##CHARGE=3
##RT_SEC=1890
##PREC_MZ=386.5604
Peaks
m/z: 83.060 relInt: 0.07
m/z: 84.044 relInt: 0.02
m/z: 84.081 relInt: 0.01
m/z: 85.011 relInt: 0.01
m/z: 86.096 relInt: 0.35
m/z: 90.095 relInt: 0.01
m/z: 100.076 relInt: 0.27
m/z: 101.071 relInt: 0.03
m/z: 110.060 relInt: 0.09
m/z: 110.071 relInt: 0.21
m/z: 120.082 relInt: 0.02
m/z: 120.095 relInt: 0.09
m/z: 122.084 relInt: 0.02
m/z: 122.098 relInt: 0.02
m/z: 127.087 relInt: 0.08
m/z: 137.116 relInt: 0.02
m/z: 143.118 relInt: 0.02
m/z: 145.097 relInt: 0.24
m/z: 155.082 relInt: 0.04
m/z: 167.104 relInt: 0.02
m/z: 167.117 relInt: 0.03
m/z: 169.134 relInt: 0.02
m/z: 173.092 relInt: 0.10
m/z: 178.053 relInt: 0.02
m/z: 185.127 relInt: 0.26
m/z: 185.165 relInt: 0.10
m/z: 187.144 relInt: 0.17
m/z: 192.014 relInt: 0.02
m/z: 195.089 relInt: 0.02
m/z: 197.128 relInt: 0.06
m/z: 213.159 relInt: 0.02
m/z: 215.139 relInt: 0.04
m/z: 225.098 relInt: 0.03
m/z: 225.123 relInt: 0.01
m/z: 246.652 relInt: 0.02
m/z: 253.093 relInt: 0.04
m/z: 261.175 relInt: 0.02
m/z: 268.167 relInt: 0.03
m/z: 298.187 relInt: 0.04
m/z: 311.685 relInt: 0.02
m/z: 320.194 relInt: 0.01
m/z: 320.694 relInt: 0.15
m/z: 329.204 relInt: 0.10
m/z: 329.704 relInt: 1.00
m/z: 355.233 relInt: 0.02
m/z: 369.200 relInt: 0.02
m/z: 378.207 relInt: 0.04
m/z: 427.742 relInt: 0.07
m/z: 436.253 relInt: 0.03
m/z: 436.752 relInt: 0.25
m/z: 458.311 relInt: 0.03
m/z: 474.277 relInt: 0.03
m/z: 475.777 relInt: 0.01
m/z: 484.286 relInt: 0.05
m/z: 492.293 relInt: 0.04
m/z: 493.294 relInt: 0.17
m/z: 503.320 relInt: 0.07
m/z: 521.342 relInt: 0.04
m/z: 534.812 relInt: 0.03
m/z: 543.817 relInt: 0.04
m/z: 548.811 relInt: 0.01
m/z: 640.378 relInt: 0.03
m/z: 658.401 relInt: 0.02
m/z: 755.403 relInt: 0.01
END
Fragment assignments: 185.13 = y1 | 521.34 = y4 | 261.18 = y4++ | 658.40 = y5 | 329.70 = y5++ | 436.75 = y7++ | 493.29 = y8++ | 543.82 = y9++ | 173.09 = b2 | 167.12 = y1-H2O | 427.74 = y7-H2O++ | 484.29 = y8-H2O++ | 534.81 = y9-H2O++ | 155.08 = b2-H2O | 268.17 = b3-H2O | 145.10 = a2 | 185.17 = internal LV-CO | 187.14 = internal TL-CO | 195.09 = internal HG | 197.13 = internal TL-H2O | 213.16 = internal LV | 215.14 = internal TL | 225.10 = internal DH-CO | 253.09 = internal DH | 86.10 = immonium L/I | 110.07 = immonium H
First choice: ATLVDHGIR[Label:13C(6)15N(4)]R[Label:13C(6)15N(4)]
Match confidence: very strong, 99%
Also possible: none
PTMs: a heavy SILAC label on R9 and a heavy SILAC label on R10; Theoretical neutral mass: 1156.6580 Da; Explained intensity: 69%; Bond coverage: 6 of 9; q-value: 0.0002; Source protein: Acetyl-CoA carboxylase 1 (ACACA, Q13085); Location: 1317-1326; Residues whose order the peaks leave open: V4-D5, G7-R9

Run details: The sample comes from Homo sapiens. The sample: strain: HEK293; material: cells; extract: streptavidin pulldown; silac mix: light naive cells vs heavy SBP-tagged eIF4A1-expressing cells. Protein digestion was performed with trypsin. Instrument used: Q Exactive.